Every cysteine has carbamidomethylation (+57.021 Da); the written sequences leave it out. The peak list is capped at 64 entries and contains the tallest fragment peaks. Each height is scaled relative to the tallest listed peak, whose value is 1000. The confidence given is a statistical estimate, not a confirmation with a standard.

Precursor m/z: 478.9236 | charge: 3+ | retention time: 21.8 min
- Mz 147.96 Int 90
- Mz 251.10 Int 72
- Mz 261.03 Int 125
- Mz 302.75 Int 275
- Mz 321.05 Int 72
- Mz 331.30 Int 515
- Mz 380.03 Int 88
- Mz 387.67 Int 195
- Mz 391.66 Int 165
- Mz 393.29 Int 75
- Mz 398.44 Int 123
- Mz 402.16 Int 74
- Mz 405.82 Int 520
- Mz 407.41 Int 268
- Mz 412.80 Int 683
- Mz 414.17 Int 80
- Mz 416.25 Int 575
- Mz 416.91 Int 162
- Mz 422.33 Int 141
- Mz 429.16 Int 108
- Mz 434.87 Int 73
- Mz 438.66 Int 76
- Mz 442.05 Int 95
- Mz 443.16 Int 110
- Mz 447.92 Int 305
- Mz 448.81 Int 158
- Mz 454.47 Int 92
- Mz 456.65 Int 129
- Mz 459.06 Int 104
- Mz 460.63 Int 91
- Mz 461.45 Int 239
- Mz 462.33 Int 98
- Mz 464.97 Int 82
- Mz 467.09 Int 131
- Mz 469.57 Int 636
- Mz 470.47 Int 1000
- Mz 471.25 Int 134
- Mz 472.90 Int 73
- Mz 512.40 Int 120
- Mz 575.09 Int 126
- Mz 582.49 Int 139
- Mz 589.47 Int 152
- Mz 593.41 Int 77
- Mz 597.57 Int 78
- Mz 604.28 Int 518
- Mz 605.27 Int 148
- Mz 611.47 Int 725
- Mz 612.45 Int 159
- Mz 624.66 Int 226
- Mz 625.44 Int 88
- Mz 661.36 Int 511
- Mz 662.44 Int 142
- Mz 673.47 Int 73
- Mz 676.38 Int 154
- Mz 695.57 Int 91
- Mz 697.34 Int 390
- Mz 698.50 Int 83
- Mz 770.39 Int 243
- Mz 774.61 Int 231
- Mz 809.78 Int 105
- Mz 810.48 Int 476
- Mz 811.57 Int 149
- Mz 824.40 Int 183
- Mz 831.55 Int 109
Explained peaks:
604.28 → y_6
302.75 → y_6^2
661.36 → y_7
331.30 → y_7^2
824.40 → y_8
412.80 → y_8^2
512.40 → b_4
611.47 → b_5
774.61 → b_6
387.67 → b_6^2
831.55 → b_7
416.25 → b_7^2
464.97 → b_8^2
593.41 → b_5-H2O
407.41 → b_7-H2O^2
605.27 → y_6 isotope
612.45 → b_5 isotope
662.44 → y_7 isotope
Possible identities:
1) RIIEVYGPESSGK | 0.80
Observed mass: 1433.749 Da

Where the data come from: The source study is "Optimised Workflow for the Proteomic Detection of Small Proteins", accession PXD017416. This sample is of Bacillus subtilis subsp. subtilis str. 168 origin. Experimental condition: strain: 168 trp+; material: cells (intracellular proteins); extract: Lys-C digest; method: LTQ Orbitrap Elite, CID. Tandem mass spectra were obtained by CID. Fragment tolerance: 0.5 m/z.